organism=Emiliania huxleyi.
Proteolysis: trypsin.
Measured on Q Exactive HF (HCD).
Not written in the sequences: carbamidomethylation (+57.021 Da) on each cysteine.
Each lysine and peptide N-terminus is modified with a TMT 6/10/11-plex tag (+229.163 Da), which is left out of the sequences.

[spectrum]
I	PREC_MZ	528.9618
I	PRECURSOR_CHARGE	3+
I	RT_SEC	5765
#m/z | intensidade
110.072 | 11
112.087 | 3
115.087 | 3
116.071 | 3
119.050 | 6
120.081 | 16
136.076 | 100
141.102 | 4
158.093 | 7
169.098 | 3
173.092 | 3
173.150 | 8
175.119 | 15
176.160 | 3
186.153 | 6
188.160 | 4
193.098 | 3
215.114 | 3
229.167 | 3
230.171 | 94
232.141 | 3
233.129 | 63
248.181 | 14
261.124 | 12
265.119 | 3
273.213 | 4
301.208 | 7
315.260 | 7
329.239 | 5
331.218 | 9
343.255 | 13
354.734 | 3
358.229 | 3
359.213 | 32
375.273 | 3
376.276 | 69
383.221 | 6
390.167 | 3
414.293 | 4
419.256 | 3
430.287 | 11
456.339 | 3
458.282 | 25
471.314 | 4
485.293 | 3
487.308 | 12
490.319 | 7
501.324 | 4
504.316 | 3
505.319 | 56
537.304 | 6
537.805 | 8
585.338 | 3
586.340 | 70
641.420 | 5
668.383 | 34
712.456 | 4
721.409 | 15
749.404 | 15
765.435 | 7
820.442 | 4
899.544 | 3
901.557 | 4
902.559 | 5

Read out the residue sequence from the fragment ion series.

The neutral mass is 1583.864 Da for the 3+ precursor at m/z 528.9618.

Here is the y series, read from the C-terminus and starting from water plus a proton (19.018):
y1 376.276: +357.258 = K(+229.16)
y2 505.319: +129.043 = E
y3 668.383: +163.064 = Y
y4 765.435: +97.052 = P
What remains between the final y ion and the whole peptide (MH+)? 819.44 = a stretch that the mass alone does not identify

For the b series, read from the N-terminus and start from a proton (1.007):
b1 359.213: +358.206 = E with the terminal +229.16
b2 458.282: +99.069 = V
b 586.340: +128.058 = tentatively Q, or A + G, order unknown
b 749.404: +163.064 = Y
b 820.442: +71.038 = A

From these steps alone: EV<128.058>YAPYEK.

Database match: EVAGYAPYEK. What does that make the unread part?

The gap of 128.058 is AG, calculated 128.059.
Its calculated mass is 1583.860 Da, and the precursor gives 1583.864.

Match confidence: 99%
Peak assignments: imm Y 136.076, internal AP-CO 141.102, internal AP 169.098, intact tag 230.171, internal PY-CO 233.129, internal PY 261.124, a(1)+ 331.218, b(1)+ 359.213, y(1)+ 376.276, y(4)++ 383.221, internal PYE 390.167, a(2)+ 430.287, b(2)+ 458.282, y(2)-H2O+ 487.308, a(3)+ 501.324, y(2)+ 505.319, b(4)+ 586.340, y(3)+ 668.383, a(5)+ 721.409, b(5)+ 749.404, y(4)+ 765.435, b(6)+ 820.442